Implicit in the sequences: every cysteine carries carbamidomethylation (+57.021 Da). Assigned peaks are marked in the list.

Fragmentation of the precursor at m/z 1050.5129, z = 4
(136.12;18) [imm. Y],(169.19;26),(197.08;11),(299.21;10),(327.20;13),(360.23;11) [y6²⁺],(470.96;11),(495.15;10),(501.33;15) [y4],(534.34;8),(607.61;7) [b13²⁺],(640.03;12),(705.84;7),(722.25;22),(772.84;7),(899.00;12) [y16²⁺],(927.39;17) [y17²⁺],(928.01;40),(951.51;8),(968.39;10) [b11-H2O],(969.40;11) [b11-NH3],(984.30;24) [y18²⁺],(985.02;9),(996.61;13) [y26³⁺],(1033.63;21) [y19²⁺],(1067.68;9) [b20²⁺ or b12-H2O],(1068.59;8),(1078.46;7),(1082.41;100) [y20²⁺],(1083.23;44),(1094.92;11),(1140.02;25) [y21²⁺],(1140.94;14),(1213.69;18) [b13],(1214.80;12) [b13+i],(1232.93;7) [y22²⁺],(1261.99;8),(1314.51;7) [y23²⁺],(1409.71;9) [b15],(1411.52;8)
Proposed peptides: {"IGDGQTQAGGTVQPVYYWDPVIGPSGMALYDKDAFPAWK": "high, 90%"}
PTMs: none | Formula: C194H280N46O57S | Share of listed intensity explained: 54% | Cleavages seen: 12 of 38 | Neutral mass: 4198.022 Da | Order not fixed by the main ion series: I1-Q13, P14-V15, P24-D33, A34-F35, P36-K39

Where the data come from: The origin of the sample is Methylorubrum extorquens PA1. Experimental condition: strain: PA1; material: bacterial cells. Cleavage enzyme: trypsin. Which instrument and fragmentation? Orbitrap Fusion and HCD. Fragment m/z values are accurate only to about 0.5.